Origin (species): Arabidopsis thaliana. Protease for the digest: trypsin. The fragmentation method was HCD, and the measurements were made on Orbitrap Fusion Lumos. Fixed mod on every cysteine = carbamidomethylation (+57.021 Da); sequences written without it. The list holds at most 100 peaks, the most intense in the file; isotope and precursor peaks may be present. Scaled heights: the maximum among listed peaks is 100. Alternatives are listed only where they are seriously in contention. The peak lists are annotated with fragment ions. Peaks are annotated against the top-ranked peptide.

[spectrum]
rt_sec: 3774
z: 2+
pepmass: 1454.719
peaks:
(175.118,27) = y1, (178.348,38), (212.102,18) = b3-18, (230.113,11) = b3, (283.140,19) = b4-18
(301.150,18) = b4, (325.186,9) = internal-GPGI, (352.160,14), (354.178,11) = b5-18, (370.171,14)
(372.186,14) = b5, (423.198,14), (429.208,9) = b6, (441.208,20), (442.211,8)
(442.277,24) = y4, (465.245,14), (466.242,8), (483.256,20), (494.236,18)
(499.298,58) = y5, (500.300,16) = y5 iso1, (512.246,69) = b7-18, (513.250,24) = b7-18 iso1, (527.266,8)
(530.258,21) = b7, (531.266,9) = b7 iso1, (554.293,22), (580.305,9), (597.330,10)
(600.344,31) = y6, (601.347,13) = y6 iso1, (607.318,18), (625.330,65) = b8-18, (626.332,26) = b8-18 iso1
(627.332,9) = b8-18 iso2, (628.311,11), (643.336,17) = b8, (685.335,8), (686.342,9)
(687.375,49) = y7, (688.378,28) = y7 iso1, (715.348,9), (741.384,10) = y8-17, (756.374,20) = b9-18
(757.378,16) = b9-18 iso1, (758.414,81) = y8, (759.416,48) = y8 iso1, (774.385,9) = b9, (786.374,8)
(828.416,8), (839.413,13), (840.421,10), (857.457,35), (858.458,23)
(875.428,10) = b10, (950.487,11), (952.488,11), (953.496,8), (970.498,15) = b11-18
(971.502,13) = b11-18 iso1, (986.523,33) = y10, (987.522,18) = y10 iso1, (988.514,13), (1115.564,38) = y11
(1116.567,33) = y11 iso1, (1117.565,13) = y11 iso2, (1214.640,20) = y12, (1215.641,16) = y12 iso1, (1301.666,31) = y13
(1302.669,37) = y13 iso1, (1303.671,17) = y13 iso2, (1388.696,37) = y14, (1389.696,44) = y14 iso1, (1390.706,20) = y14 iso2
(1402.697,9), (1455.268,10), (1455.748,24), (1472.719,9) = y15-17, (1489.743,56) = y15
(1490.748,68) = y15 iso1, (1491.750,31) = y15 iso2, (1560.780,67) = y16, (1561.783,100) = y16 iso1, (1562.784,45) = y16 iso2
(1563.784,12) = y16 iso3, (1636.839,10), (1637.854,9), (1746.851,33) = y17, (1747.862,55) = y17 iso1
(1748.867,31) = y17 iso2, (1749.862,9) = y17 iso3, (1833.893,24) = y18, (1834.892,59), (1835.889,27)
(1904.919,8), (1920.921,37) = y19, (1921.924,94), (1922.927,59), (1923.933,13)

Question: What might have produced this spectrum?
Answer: AASAAGTIMTLSSWATSSVEEVASTGPGIR (high)